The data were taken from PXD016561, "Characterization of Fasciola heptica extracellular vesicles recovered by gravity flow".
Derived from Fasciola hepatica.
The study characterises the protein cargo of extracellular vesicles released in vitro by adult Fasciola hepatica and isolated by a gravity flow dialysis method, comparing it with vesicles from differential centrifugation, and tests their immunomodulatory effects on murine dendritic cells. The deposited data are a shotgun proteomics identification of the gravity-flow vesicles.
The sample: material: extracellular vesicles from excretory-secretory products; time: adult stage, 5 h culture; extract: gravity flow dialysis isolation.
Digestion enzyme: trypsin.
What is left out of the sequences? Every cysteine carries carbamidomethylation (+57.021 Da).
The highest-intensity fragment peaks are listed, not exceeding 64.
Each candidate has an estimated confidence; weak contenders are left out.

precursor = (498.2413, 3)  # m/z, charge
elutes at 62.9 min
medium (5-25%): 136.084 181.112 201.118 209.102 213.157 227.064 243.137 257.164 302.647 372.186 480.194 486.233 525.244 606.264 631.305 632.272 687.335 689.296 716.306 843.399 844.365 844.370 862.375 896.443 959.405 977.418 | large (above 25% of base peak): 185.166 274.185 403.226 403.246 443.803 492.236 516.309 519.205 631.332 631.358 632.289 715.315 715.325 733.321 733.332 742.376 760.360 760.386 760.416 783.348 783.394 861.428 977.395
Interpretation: AHYM(ox)LTEDLEVR 99%
Modifications: oxidation on M4 | Bonds covered: 8 of 11 | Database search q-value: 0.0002 | Residues whose order the peaks leave open: A1-H2, Y3-M4, V11-R12
What each peak is:
y2	274.185
y3	403.226
y4	516.309
y5	631.332
y6	760.386
y7	861.428
b2	209.102
b4	519.205
b5	632.289
b6	733.332
b7	862.375
b8	977.395
y2-NH3	257.164
y6-H2O	742.376
y6-NH3^2+	372.186
b6-H2O	715.325
b7-H2O	844.365
b8-H2O	959.405
b8-H2O^2+	480.194
a2	181.112
p-H2O^3+	492.236